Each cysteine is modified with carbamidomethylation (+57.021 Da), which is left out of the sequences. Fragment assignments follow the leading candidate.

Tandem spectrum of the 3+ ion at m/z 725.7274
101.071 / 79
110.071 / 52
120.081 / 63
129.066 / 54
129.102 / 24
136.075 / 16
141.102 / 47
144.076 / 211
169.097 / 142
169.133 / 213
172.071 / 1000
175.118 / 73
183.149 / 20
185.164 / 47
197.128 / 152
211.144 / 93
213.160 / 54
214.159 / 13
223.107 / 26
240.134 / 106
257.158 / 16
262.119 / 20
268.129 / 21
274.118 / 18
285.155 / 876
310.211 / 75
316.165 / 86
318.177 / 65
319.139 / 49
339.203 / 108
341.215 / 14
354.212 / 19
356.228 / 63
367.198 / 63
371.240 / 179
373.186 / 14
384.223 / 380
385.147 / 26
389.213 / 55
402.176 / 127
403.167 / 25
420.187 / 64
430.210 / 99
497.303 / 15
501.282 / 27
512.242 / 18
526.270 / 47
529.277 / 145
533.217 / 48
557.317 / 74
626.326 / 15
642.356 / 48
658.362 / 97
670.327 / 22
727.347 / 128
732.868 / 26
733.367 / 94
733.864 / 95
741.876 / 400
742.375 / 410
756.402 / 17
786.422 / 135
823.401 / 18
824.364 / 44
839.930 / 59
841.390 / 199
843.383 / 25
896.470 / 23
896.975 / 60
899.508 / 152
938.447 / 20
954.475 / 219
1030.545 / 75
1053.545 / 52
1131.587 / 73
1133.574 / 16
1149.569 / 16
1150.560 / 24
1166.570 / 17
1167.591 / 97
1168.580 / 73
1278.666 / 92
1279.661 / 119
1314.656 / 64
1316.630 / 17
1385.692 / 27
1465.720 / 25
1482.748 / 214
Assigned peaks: 101.07 [imm(Q)] | 110.07 [imm(H)] | 120.08 [imm(F)] | 129.07 [internal AG] | 129.10 [y1-H2O+] | 141.10 [internal PA-CO] | 144.08 [a1+] | 169.10 [internal PA] | 169.13 [internal PV-CO] | 172.07 [b1+] | 183.15 [internal LP-CO] | 185.16 [internal LV-CO] | 197.13 [internal PV] | 211.14 [internal LP] | 213.16 [internal LV] | 257.16 [a2+] | 262.12 [internal FN] | 268.13 [b2-NH3+] | 285.16 [b2+] | 310.21 [internal VLP] | 316.17 [internal PAF] | 318.18 [y3+] | 356.23 [a3+] | 367.20 [b3-NH3+] | 384.22 [b3+] | 389.21 [y4+] | 430.21 [internal PAFN] | 497.30 [b4+] | 526.27 [y5+] | 529.28 [internal PAFNV] | 626.33 [internal PVPAFN] | 642.36 [internal PAFNVI] | 670.33 [y7+] | 727.35 [y8+] | 732.87 [y15-H2O++] | 733.37 [y15-NH3++] | 733.86 [y15-NH3++ isotope] | 741.88 [y15++] | 742.38 [y15++ isotope] | 824.36 [y9-NH3+] | 839.93 [y17++] | 841.39 [y9+] | 896.47 [y18++] | 954.48 [y10+] | 1053.55 [y11+] | 1149.57 [y12-H2O+] | 1150.56 [y12-NH3+] | 1167.59 [y12+] | 1314.66 [y13+] | 1385.69 [y14+] | 1465.72 [y15-NH3+] | 1482.75 [y15+]
Candidates, best first:
#1 [+43.0058]-QLVLPVPAFNVINGGSHAGNK, probability 90%
Monoisotopic mass: 2174.1596 Da
Precursor mass error: +0.3 ppm
Share of listed intensity explained: 76%
Precursor neutral mass: 2174.160 Da

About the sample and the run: Proteolytic enzyme: trypsin. The data come from Q Exactive.